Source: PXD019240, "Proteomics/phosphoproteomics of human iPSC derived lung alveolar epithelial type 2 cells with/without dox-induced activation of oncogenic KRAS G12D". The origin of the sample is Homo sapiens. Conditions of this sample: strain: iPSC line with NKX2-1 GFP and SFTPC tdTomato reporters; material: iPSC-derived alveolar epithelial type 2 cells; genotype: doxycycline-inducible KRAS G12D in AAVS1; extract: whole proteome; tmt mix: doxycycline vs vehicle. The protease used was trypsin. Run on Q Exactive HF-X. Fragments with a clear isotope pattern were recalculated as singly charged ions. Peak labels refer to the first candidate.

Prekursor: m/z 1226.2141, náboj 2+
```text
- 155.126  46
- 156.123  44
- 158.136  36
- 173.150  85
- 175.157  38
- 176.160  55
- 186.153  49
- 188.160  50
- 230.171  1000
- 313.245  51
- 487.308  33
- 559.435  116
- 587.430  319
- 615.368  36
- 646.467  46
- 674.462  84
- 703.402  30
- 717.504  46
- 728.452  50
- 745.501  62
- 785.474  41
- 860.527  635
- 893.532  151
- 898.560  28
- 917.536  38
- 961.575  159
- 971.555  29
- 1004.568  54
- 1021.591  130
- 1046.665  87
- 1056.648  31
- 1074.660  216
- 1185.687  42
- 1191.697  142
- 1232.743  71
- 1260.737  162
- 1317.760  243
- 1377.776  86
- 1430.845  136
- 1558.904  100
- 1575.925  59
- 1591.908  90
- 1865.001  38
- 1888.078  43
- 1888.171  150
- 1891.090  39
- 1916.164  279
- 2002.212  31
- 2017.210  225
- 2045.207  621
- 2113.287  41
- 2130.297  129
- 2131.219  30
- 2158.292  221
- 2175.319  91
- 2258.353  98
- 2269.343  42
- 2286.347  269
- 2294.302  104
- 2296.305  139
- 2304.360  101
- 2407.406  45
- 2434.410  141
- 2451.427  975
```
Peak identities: [(893.532, "y5"), (1021.591, "y6"), (1191.697, "y8"), (1377.776, "y9"), (1591.908, "y11"), (1865.001, "y14"), (587.430, "b1"), (674.462, "b2"), (745.501, "b3"), (860.527, "b4"), (961.575, "b5"), (1074.660, "b6"), (1260.737, "b7"), (1317.760, "b8"), (1430.845, "b9"), (1558.904, "b10"), (1916.164, "b11"), (2045.207, "b12"), (2158.292, "b13"), (2286.347, "b14"), (1004.568, "y6-NH3"), (1056.648, "b6-H2O"), (559.435, "a1"), (646.467, "a2"), (717.504, "a3"), (1046.665, "a6"), (1232.743, "a7"), (1888.171, "a11"), (2017.210, "a12"), (2130.297, "a13"), (2258.353, "a14"), (2451.427, "precursor"), (487.308, "int K[TMT6plex]E"), (615.368, "int QK[TMT6plex]E"), (728.452, "int IQK[TMT6plex]E"), (230.171, "intact tag")]
Sequences that fit: {"[TMT6plex]-K[TMT6plex]SADTLWGIQK[TMT6plex]ELQF": "very high, 99%"}
PTMs: a TMT 6/10/11-plex tag on the N-terminus, a TMT 6/10/11-plex tag on K1 and a TMT 6/10/11-plex tag on K11
Chemical formula: C105[13C]12H186N23[15N]3O30
Theoretical neutral mass: 2450.4142 Da
Precursor mass error: -0.2 ppm
Share of listed intensity explained: 82%
Cleavages seen: 14 of 14
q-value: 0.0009
Protein: L-lactate dehydrogenase A chain (LDHA, P00338)
Protein positions: 318-332
Observed mass: 2450.414 Da